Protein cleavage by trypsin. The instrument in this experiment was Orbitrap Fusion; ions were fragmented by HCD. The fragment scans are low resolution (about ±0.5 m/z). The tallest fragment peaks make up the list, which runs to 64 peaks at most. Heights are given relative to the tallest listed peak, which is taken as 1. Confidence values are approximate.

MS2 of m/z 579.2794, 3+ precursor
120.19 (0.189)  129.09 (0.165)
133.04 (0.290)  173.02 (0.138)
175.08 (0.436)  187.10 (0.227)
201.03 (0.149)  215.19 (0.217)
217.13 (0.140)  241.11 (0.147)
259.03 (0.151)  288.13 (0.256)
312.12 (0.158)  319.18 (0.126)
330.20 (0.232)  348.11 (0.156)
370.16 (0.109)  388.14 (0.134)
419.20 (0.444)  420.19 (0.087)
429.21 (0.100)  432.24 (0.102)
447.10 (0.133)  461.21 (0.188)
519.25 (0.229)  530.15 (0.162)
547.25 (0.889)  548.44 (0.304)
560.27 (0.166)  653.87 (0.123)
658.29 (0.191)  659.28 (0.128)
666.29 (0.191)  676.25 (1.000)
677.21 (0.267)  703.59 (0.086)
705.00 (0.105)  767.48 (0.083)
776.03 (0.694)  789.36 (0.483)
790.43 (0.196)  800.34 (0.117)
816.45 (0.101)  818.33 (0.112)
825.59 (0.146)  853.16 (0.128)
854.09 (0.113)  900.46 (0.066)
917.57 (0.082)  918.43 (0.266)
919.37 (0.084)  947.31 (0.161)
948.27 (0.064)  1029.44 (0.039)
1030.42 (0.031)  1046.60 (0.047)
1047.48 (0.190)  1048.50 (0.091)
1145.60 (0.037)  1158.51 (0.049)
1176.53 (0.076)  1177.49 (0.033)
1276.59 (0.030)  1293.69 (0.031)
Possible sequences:
#1 LSEMVEEELEQMIR | firm, 99%
Precursor mass error: -0.3 ppm
Matched intensity: 58%
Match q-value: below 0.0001
Observed mass: 1734.816 Da
Residues whose order the peaks leave open: L1-S2
Peak identities: 173.02 a2, 175.08 y1, 201.03 b2, 288.13 y2, 312.12 b3-H2O, 330.20 b3, 419.20 y3, 420.19 y3 13C, 461.21 b4, 547.25 y4, 548.44 y4 13C, 560.27 b5, 658.29 y5-H2O, 676.25 y5, 677.21 y5 13C, 789.36 y6, 790.43 y6 13C, 800.34 b7-H2O, 818.33 b7, 900.46 y7-H2O, 918.43 y7, 919.37 y7 13C, 947.31 b8, 948.27 b8 13C, 1029.44 y8-H2O, 1047.48 y8, 1048.50 y8 13C, 1158.51 y9-H2O, 1176.53 y9, 1177.49 y9 13C